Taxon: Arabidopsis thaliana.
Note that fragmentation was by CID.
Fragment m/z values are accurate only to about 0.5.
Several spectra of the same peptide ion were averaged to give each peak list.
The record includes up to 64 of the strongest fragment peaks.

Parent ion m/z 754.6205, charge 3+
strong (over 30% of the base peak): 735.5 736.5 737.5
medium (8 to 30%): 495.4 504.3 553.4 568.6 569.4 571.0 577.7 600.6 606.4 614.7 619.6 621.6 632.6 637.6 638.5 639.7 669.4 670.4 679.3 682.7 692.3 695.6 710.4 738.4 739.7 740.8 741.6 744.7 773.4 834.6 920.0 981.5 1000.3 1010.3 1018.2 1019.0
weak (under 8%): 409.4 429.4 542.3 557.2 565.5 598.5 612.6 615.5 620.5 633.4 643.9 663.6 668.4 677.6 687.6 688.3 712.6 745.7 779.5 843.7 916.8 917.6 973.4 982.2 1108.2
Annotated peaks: 692.3 y5, 1108.2 y9, 773.4 b8, 504.3 b10++ +FS, 577.7 b11++ +F, 606.4 b12++ +G, 981.5 b18++, 1010.3 y9-H3PO4, 736.5 y12-H2O++, 495.4 b10-H2O++, 834.6 b16-H2O++
Sequences that fit:
1. [Dimethyl]-VMAADASVFSFGDEDDFES[Phospho]D (about even)